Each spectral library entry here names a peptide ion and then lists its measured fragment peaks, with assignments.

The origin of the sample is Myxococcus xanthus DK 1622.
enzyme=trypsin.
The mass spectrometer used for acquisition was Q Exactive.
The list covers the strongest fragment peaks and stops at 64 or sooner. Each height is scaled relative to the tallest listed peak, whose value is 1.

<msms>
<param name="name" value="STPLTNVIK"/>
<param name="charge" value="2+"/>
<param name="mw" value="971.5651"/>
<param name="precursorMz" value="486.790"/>
<mz_array>70.066 72.082 74.061 84.045 84.081 86.097 98.061 101.071 115.087 116.071 127.087 129.102 130.086 143.082 147.113 155.081 161.092 175.119 181.097 183.149 187.144 189.087 211.144 214.118 215.139 216.098 260.197 268.130 273.120 294.182 312.191 315.166 327.202 329.181 351.683 359.267 383.745 392.750 400.255 409.208 419.245 426.235 428.251 473.308 477.786 480.279 497.309 507.295 508.279 509.276 525.228 525.303 574.355 605.309 610.391 638.387 645.368 677.362 687.439 702.357 745.442 758.451 759.371 784.491</mz_array>
<intensity_array>1.00 0.08 0.05 0.01 0.07 0.42 0.15 0.03 0.01 0.64 0.03 0.15 0.15 0.52 0.34 0.04 0.72 0.04 0.03 0.47 0.37 0.46 0.20 0.01 0.12 0.05 0.12 0.01 0.01 0.03 0.06 0.14 0.02 0.02 0.04 0.03 0.12 0.92 0.03 0.01 0.01 0.16 0.07 0.04 0.02 0.01 0.12 0.05 0.05 0.01 0.02 0.35 0.48 0.03 0.01 0.09 0.06 0.03 0.33 0.03 0.01 0.06 0.11 0.50</intensity_array>
<annotation>"immonium P" "immonium V" "immonium T" "" "immonium K-NH3" "immonium L/I" "" "" "" "" "" "y1-H2O" "y1-NH3" "" "y1" "" "a2" "" "" "internal-PL-CO" "internal-LT-CO" "b2" "internal-PL" "internal-NV" "internal-LT" "internal-TN" "y2" "b3-H2O" "" "internal-TPL-H2O" "internal-TPL" "internal-TNV" "internal-NVI" "internal-LTN" "" "y3" "y7-H2O 2+" "y7 2+" "" "" "" "internal-PLTN" "internal-LTNV" "y4" "p-H2O 2+" "" "" "" "" "" "" "internal-PLTNV" "y5" "" "" "internal-PLTNVI" "" "" "y6" "" "" "" "" "y7"</annotation>
</msms>
Match confidence: 0.99

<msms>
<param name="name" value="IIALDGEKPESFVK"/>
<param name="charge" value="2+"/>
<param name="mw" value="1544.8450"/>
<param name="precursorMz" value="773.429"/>
<mz_array>120.081 129.102 130.087 136.076 147.113 157.134 175.119 185.129 199.180 226.120 227.175 233.127 246.181 249.160 251.149 256.154 261.123 274.186 277.155 298.212 300.156 315.175 387.046 399.223 400.226 413.238 414.242 480.281 486.217 510.770 513.314 521.083 523.218 560.275 568.283 624.824 626.266 657.370 660.346 688.368 706.378 714.393 716.893 717.386 827.466 834.464 893.474 903.473 936.990 955.530 972.510 1020.540 1021.528 1040.498 1065.544 1073.568 1135.559 1171.606 1248.638 1270.668 1289.635 1300.686 1301.658 1319.683</mz_array>
<intensity_array>0.15 0.33 0.18 0.21 0.36 0.14 0.06 0.16 1.00 0.04 0.88 0.05 0.18 0.19 0.17 0.16 0.09 0.18 0.25 0.72 0.12 0.05 0.04 0.11 0.11 0.06 0.09 0.05 0.05 0.13 0.05 0.19 0.19 0.04 0.13 0.15 0.04 0.10 0.53 0.04 0.56 0.28 0.16 0.04 0.13 0.15 0.05 0.36 0.15 0.05 0.05 0.39 0.11 0.06 0.04 0.10 0.48 0.20 0.18 0.05 0.08 0.05 0.04 0.47</intensity_array>
<annotation>"immonium F" "y1-H2O" "y1-NH3" "" "y1" "internal-IA-CO" "" "internal-IA" "a2" "" "b2" "" "y2" "" "" "" "" "" "" "b3" "internal-ALD" "" "" "" "" "internal-IALD" "" "y4" "" "y9 2+" "" "" "" "internal-PESFV" "y10 2+" "y11 2+" "" "" "y12 2+" "y6-H2O" "y6" "" "y13 2+" "" "" "y7" "" "" "" "" "" "y9" "" "" "" "" "y10" "" "y11" "" "" "b12" "y12-H2O" "y12"</annotation>
</msms>
Match confidence: 0.99

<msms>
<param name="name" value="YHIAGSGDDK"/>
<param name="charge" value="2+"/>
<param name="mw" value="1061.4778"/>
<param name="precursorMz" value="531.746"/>
<mz_array>84.081 86.097 88.040 101.108 110.072 129.102 130.087 136.076 138.066 147.113 166.061 175.119 223.155 226.119 228.113 244.129 251.150 257.140 260.087 262.140 273.135 279.146 284.103 301.129 304.176 317.110 350.181 375.114 377.167 388.146 396.202 401.177 402.181 414.128 414.213 432.135 434.189 450.214 485.253 501.232 503.233 521.223 560.232 578.242 613.259 616.260 631.268 638.288 649.278 744.348 762.362</mz_array>
<intensity_array>0.12 0.02 0.01 0.01 0.22 0.15 0.08 0.08 0.02 0.15 0.24 0.02 0.13 0.04 0.07 0.02 0.09 0.01 0.01 0.29 0.25 0.02 0.26 1.00 0.01 0.02 0.02 0.02 0.03 0.02 0.01 0.03 0.09 0.01 0.22 0.03 0.05 0.15 0.02 0.03 0.08 0.05 0.02 0.18 0.02 0.02 0.03 0.03 0.36 0.03 0.37</intensity_array>
<annotation>"immonium K-NH3" "immonium L/I" "immonium D" "immonium K" "immonium H" "y1-H2O" "y1-NH3" "immonium Y" "" "y1" "" "" "internal-HI-CO" "" "" "y2-H2O" "internal-HI" "" "internal-SGD" "y2" "a2" "" "" "b2" "" "internal-GSGD" "" "internal-SGDD" "y3" "" "b3-H2O" "b8 2+" "" "" "b3" "" "y4" "y9 2+" "b4" "" "" "y5" "y6-H2O" "y6" "" "" "y7-H2O" "" "y7" "y8-H2O" "y8"</annotation>
</msms>
Match confidence: 0.99

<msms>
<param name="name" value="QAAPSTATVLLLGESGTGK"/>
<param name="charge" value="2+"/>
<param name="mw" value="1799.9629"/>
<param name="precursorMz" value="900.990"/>
<mz_array>129.103 136.076 141.102 147.113 154.098 155.081 157.098 167.082 169.134 172.108 175.119 182.093 183.076 183.149 185.092 197.129 200.103 204.134 208.108 212.103 244.166 253.130 254.113 268.130 271.140 272.107 286.140 305.183 342.131 343.141 351.166 357.160 362.204 440.214 449.236 455.215 458.224 539.283 557.292 578.278 592.279 635.300 670.375 748.386 765.451 765.922 783.455 792.406 861.467 887.464 891.986 896.528 974.552 1073.615 1174.670 1232.619 1245.701 1343.690 1344.693 1346.755 1433.785 1504.733 1530.835 1601.878</mz_array>
<intensity_array>0.29 0.09 0.09 0.20 0.09 0.17 0.11 0.09 0.14 0.22 0.16 0.20 0.19 0.09 0.12 0.23 0.89 0.11 0.11 0.09 0.26 0.32 0.50 0.15 1.00 0.10 0.11 0.09 0.14 0.09 0.10 0.15 0.15 0.12 0.27 0.23 0.13 0.15 0.08 0.10 0.09 0.80 0.13 0.54 0.08 0.10 0.11 0.12 0.54 0.12 0.43 0.08 0.65 0.30 0.46 0.12 0.27 0.10 0.23 0.18 0.17 0.09 0.96 0.14</intensity_array>
<annotation>"y1-H2O" "" "" "y1" "" "" "internal-PS-CO" "internal-PS-H2O" "" "a2" "" "b2-H2O" "b2-NH3" "" "internal-PS" "" "b2" "y2" "" "" "" "b3-H2O" "b3-NH3" "internal-PST-H2O" "b3" "" "internal-PST" "y3" "" "" "b4-NH3" "" "y4" "" "y5" "" "internal-PSTAT" "" "internal-PSTATV" "y6" "" "y7" "" "y8" "" "y16 2+" "" "" "y9" "" "p-H2O 2+" "" "y10" "y11" "y12" "" "y13" "" "" "y14" "y15" "" "y16" "y17"</annotation>
</msms>
Match confidence: 0.99

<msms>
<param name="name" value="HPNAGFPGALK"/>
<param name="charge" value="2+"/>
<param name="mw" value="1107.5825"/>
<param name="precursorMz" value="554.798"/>
<mz_array>83.061 84.081 86.097 104.053 110.072 112.087 120.081 129.102 130.086 138.066 144.065 147.113 158.093 159.091 166.061 175.119 189.087 212.099 212.119 225.098 226.119 234.135 235.119 257.140 260.196 268.108 283.140 285.134 289.132 311.208 331.152 332.108 339.202 416.193 471.700 480.703 485.308 486.267 492.239 518.187 518.312 536.719 545.231 545.795 606.276 619.355 621.282 624.286 632.375 689.399 690.394 736.308 760.451 778.362 804.417 805.330 823.339 831.393 833.322 849.399 857.452 874.475 891.461 971.531</mz_array>
<intensity_array>0.03 0.09 0.21 0.03 1.00 0.03 0.14 0.12 0.12 0.05 0.04 0.19 0.03 0.07 0.24 0.19 0.04 0.05 0.14 0.05 0.03 0.11 0.22 0.22 0.08 0.20 0.03 0.51 0.04 0.03 0.09 0.04 0.04 0.02 0.10 0.18 0.18 0.04 0.06 0.02 0.05 0.03 0.03 0.12 0.03 0.03 0.15 0.03 0.02 0.04 0.03 0.09 0.06 0.04 0.03 0.03 0.53 0.05 0.04 0.05 0.03 0.07 0.03 0.07</intensity_array>
<annotation>"" "immonium K-NH3" "immonium L/I" "" "immonium H" "" "immonium F" "y1-H2O" "y1-NH3" "" "" "y1" "" "" "" "" "" "" "" "" "internal-PGA" "" "b2" "" "y2" "" "internal-PNA" "" "" "" "b3-H2O" "" "internal-PGAL" "b9-H2O 2+" "" "" "y5" "y10 2+" "" "" "" "" "" "p-H2O 2+" "b6-H2O" "" "" "b6" "y6" "y7" "" "" "" "b8" "" "" "" "b9-H2O" "" "b9" "y9-NH3" "y9" "" "y10"</annotation>
</msms>
Match confidence: 0.99